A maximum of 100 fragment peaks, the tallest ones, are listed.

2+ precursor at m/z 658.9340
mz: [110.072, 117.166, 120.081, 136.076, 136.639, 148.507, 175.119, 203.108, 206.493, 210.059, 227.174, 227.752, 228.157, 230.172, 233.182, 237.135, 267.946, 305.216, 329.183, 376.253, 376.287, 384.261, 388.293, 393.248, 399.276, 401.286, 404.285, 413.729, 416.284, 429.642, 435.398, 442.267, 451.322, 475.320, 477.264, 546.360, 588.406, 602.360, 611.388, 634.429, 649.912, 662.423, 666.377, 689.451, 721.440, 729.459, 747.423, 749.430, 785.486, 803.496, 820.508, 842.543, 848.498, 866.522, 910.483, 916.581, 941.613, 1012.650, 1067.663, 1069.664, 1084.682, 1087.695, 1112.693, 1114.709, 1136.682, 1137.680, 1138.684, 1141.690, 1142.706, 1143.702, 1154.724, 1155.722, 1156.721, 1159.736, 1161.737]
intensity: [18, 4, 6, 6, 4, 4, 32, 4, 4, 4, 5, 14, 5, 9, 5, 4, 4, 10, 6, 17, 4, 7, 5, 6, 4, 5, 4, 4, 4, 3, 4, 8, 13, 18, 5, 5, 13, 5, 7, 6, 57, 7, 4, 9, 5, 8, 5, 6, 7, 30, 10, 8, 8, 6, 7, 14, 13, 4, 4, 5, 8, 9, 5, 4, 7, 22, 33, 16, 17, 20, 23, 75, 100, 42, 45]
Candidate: (+304.21)-AVITNILLR
Confidence in the match: 99%
Also possible: n/a
Elemental formula: C54[13C]7H110N14[15N]2O15; Theoretical neutral mass: 1315.8512 Da; Precursor mass error: +1.7 ppm; From protein: Actin filament-associated protein 1 (AFAP1, Q8N556); Position in protein: 29-37; Neutral mass: 1315.853 Da; Order not shown by the fragments: none
Peak labels: y1+ at 175.119 | y3+ at 401.286 | y6+ at 729.459 | y7+ at 842.543 | y8+ at 941.613 | b1+ at 376.253 | b2+ at 475.320 | b3+ at 588.406 | b4+ at 689.451 | b5+ at 803.496 | b6+ at 916.581 | y3-NH3+ at 384.261 | y5-NH3+ at 611.388 | b5-H2O+ at 785.486 | int ITN at 329.183 | int ITNI at 442.267 | intact tag at 305.216

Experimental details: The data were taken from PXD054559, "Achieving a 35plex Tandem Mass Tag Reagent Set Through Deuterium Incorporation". The sample was prepared from Homo sapiens. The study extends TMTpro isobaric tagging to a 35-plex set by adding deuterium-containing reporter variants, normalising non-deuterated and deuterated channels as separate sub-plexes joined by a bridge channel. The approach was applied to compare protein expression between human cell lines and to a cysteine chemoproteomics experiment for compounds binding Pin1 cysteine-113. Experimental condition: material: cells. Enzyme: trypsin. Frag. method: HCD.